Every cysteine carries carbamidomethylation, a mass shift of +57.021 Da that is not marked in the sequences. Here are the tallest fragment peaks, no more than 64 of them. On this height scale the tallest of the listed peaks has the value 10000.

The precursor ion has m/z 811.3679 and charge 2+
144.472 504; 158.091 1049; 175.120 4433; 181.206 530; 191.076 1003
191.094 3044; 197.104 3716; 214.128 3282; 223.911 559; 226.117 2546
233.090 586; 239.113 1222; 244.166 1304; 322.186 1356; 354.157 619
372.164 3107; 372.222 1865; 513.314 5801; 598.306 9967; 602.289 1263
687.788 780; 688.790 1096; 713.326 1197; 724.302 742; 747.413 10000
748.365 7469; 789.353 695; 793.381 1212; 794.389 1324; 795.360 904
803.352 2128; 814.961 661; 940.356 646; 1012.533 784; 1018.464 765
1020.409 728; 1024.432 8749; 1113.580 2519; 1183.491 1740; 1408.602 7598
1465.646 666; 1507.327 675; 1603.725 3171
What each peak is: 175.120 = y1 +R, 598.306 = y5, 713.326 = y6 +D, 1183.491 = y9 +YCF, 1408.602 = y11 +PQ, 214.128 = b2 +GR, 1024.432 = b8, 688.790 = b11^2 +THN, 724.302 = b12^2 +A, 158.091 = y1-NH3, 197.104 = b2-NH3, 226.117 = int. PQ, 239.113 = int. TH
Leading candidate: GRPQYCFDTHNAR (confidence 99%)
Monoisotopic mass: 1620.7216 Da
Share of listed intensity explained: 46%
Cleavages seen: 6 of 12
Protein's organism: Streptomyces rimosus
Residues the ladder does not order: G1-R2, P3-Q4, Y5-F7, T9-N11

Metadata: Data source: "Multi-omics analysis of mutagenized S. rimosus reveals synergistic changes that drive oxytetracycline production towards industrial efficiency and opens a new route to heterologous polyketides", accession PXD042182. organism=Streptomyces rimosus subsp. rimosus. Sample conditions: material: cells. Protein digestion was performed with trypsin. Data acquired on Q Exactive HF. Fragment peaks have been charge-reduced to 1+ wherever their charge could be determined.